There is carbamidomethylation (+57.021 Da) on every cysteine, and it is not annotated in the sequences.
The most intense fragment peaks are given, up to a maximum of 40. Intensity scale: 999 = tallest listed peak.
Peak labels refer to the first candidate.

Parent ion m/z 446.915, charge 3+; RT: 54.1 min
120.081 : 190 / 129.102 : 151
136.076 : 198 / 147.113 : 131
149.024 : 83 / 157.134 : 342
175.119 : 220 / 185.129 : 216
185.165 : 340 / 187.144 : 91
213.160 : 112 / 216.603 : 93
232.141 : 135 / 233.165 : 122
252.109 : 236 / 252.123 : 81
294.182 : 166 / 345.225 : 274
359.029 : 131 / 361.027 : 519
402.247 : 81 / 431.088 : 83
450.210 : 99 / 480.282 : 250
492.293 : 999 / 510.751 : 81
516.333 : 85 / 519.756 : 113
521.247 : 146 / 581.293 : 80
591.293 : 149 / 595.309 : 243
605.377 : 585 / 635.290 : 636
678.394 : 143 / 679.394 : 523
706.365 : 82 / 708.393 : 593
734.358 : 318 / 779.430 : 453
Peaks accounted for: 175.119 y1, 232.141 y2, 345.225 y3, 492.293 y4, 605.377 y5, 252.109 b2, 450.210 b4, 521.247 b5, 635.290 b6, 734.358 b7, 216.603 b4-18^2, 252.123 b5-18^2, 706.365 a7, 185.165 int VL-28, 213.160 int VL, 120.081 imm F
Likeliest peptide: HNPTANVLFLGR - 99%
Calculated mass: 1337.7204 Da
Share of listed intensity explained: 47%
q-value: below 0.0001
Organism: Cricetulus griseus
Measured neutral mass: 1337.723 Da
Order not shown by the fragments: H1-N2, P3-T4
Probable second peptide in the scan: LALDYGIK, charge 2, m/z 446.76; its peaks: 147.113 y1, 185.129 b2, 480.282 y4, 595.309 y5, 708.393 y6, 779.430 y7

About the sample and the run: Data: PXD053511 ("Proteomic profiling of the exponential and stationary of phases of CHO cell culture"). Derived from Cricetulus griseus. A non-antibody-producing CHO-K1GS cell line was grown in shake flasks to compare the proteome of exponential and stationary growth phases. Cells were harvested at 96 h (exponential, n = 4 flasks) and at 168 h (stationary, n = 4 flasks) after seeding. Conditions of this sample: strain: CHO-K1GS (non-antibody producing); material: cell pellet; medium: CD FortiCHO with 4 mM L-glutamine; treatment: cycloheximide before harvest; dose: 100 µg/ml for 5 min; time: 96 h (exponential phase). Proteins were subjected to digestion with trypsin. For these measurements the instrument was Orbitrap Eclipse and fragmentation was done by HCD.